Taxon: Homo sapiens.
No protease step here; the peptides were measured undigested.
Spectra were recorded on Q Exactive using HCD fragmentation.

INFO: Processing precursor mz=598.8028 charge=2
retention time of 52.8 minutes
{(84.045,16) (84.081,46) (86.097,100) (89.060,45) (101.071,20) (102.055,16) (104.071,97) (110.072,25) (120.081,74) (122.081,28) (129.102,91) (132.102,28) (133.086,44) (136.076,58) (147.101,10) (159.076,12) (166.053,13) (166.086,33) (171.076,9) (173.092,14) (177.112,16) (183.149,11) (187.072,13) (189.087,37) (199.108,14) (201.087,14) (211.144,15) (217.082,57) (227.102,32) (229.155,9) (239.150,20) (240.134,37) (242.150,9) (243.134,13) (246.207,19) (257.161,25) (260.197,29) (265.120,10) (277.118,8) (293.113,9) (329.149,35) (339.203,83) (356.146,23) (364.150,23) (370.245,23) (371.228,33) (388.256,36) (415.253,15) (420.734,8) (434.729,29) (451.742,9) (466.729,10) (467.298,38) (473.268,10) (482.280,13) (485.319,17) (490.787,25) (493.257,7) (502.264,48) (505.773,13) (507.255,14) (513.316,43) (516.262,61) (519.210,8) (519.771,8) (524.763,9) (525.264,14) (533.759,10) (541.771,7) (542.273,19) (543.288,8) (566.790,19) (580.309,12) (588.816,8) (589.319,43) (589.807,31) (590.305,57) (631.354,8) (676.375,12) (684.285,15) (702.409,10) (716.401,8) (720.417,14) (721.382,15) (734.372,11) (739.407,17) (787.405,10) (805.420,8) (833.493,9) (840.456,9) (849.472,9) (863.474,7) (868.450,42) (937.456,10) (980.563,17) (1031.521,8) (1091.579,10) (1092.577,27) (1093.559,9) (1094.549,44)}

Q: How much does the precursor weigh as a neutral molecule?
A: It comes to 1195.591 Da, via (m/z − 1.00728) × 2.

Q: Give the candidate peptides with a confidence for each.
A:
- REKVPEEYF (95%)

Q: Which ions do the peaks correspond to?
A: Imm-E-H2O = 84.045, Imm-K-NH3 = 84.081, Imm-E = 102.055, Imm-F = 120.081, Imm-Y = 136.076, y1 = 166.086, b4^2+ = 257.161, y2 = 329.149, internal PEE = 356.146, b7^2+ = 434.729, a4 = 485.319, b8-H2O^2+ = 507.255, b4 = 513.316, b8^2+ = 516.262, internal PEEY = 519.210, y5 = 684.285, b6 = 739.407, a7 = 840.456, b7 = 868.450, b8 = 1031.521

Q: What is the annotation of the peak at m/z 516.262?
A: The ion observed at m/z 516.262 is b8^2+. It represents the first 8 residues (REKVPEEY), charge 2+.